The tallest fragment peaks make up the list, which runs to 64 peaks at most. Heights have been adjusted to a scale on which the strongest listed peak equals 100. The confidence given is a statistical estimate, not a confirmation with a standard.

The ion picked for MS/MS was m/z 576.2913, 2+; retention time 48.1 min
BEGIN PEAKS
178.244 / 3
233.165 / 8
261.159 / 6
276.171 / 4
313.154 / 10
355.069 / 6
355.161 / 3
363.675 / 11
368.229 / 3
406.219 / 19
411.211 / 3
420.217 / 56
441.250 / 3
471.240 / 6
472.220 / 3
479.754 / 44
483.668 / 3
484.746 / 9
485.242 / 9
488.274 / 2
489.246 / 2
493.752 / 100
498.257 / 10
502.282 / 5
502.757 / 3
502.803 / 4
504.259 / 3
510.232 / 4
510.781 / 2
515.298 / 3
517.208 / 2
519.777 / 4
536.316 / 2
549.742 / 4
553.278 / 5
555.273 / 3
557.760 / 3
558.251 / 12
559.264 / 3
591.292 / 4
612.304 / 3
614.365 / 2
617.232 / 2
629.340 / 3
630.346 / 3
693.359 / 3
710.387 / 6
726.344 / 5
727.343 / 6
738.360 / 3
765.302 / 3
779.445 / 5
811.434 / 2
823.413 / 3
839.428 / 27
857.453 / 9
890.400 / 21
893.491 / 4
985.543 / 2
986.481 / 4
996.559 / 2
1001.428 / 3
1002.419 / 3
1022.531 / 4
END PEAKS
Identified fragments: 233.165: int LF-CO | 261.159: int LF | 313.154: y2 | 355.161: b7-NH3^2 | 363.675: b7^2 | 411.211: b8-H2O^2 | 420.217: b8^2 | 484.746: b9-H2O^2 | 485.242: b9-NH3^2 | 493.752: b9^2 | 498.257: b4 | 612.304: b6 | 726.344: b7 | 811.434: a8 | 839.428: b8
Suggested sequence: GRFHGGNLFF
Confidence in the match: 99%
PTMs: none
Formula: C55H74N16O12
Calculated mass: 1150.5672 Da
Mass error: +0.7 ppm
Explained intensity: 51%
Bond coverage: 5 of 9
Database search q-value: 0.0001
Organism: Homo sapiens
Residues the ladder does not order: G1-H4
Apparently also in the isolation window: KENPLQFKF, charge 2, m/z 575.82; its peaks: 441.250: y3 | 710.387: b6 | 779.445: y6 | 857.453: b7 | 893.491: y7 | 985.543: b8 | 1022.531: y8

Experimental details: Origin (species): Homo sapiens. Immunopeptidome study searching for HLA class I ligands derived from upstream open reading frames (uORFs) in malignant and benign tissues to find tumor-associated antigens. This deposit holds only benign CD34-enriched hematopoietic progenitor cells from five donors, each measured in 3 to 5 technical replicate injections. Sample conditions: material: CD34-enriched hematopoietic progenitor cells from mobilized blood; clinical group: benign (no hematological malignancy); extract: HLA class I peptides (W6/32 immunoaffinity); method: nano-LC-MS/MS, Orbitrap Fusion Lumos, CID, positive. Proteolytic digestion was not part of the sample preparation. Peptides were fragmented with CID.